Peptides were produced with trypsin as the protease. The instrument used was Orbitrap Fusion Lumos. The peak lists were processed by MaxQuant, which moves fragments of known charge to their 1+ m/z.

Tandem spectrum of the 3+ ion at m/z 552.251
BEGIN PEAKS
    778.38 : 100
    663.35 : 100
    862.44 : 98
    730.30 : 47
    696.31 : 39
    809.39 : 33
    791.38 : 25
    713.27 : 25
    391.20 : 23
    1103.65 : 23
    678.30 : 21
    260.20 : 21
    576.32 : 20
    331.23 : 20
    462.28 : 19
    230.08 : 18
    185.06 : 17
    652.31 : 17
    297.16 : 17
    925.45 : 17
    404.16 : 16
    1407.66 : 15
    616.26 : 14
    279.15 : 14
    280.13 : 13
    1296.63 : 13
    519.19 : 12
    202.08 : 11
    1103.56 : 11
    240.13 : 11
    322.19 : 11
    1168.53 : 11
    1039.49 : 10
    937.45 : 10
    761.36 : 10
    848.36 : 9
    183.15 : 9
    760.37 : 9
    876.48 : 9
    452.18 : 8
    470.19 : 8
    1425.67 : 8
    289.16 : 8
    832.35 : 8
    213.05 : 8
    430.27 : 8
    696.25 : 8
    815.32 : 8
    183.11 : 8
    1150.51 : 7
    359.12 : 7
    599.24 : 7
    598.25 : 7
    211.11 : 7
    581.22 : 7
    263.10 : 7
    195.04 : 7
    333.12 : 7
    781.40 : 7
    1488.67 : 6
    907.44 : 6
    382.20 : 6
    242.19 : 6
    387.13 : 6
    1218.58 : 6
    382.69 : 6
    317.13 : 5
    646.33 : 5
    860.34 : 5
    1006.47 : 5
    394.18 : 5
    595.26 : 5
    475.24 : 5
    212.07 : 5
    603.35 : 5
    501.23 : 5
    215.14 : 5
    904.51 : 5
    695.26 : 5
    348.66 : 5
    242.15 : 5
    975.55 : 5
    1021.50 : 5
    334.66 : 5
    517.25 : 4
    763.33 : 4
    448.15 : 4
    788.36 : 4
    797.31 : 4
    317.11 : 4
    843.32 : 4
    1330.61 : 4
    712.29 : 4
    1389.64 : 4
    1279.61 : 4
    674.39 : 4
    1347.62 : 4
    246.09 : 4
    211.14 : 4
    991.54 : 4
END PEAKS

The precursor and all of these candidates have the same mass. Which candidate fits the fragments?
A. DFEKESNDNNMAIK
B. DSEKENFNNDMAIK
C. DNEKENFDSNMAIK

The answer is C, DNEKENFDSNMAIK. b and y ions matched to peaks: 6 for A, 3 for B and 15 for C.

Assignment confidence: 99%
Peak identities: y2 (260.20); y3 (331.23); y4 (462.28); y5 (576.32); y6 (663.35); y7 (778.38); y8 (925.45); y9 (1039.49); y10 (1168.53); y11 (1296.63); y12 (1425.67); b2 (230.08); b3 (359.12); b5 (616.26); b6 (730.30); y2-H2O (242.19); y6-NH3 (646.33); y7-H2O (760.37); y7-NH3 (761.36); y8-H2O (907.44); y10-H2O (1150.51); y11-NH3 (1279.61); y12-H2O (1407.66); b2-H2O (212.07); b2-NH3 (213.05); b4-NH3 (470.19); b5-H2O (598.25); b5-NH3 (599.24); b6-H2O (712.29); b6-NH3 (713.27); b7-NH3 (860.34); a2 (202.08); NM internal (246.09); FD internal (263.10); DSN internal (317.11); NMA internal (317.13); SNM internal (333.12); SNMA internal (404.16); DSNM internal (448.15); NEKE internal (501.23)